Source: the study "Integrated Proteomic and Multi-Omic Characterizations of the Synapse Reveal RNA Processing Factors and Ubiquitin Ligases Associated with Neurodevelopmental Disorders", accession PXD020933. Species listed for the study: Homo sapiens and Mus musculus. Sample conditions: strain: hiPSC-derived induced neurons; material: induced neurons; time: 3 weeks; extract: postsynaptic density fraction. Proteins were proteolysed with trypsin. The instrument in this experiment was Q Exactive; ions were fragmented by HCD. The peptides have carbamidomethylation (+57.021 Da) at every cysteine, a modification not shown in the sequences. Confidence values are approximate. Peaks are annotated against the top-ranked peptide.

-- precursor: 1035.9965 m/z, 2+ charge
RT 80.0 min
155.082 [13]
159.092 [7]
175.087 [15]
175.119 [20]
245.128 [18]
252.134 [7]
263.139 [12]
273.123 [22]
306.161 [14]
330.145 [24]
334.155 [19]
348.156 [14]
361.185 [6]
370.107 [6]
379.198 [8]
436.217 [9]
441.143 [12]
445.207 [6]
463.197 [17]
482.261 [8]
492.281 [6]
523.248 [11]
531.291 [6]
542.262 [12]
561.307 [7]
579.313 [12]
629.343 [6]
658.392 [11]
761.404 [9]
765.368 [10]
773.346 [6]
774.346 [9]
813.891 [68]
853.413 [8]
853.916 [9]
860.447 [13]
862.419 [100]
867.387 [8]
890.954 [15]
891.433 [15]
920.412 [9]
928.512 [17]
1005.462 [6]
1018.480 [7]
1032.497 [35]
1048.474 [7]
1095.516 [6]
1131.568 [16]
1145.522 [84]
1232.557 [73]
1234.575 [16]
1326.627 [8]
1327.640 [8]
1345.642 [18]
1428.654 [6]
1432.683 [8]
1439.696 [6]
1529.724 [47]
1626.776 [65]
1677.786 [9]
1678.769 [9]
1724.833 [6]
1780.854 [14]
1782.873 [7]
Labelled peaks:
y1	175.119
y4	436.217
y5	523.248
y7	773.346
y8	920.412
y10	1048.474
y11	1145.522
y12	1232.557
y13	1345.642
y14	1432.683
y15	1529.724
y15++	765.368
y16	1626.776
y16++	813.891
y17++	862.419
y18	1780.854
b3	348.156
b4	445.207
b5	542.262
y2-NH3	245.128
y13-H2O	1327.640
y17-H2O++	853.413
b2-H2O	273.123
b3-H2O	330.145
a2	263.139
int(GP)	155.082
int(GPP)	252.134
int(PPPS)	379.198
int(PPSLS)	482.261
int(PPPSL)	492.281
int(PPPSLS)	579.313
y17-H2O++ isotope	853.916
Proposed sequence: [Acetyl]-TFGPPPSLSPGAFSYSSSSR - 80%
Neutral mass: 2069.978 Da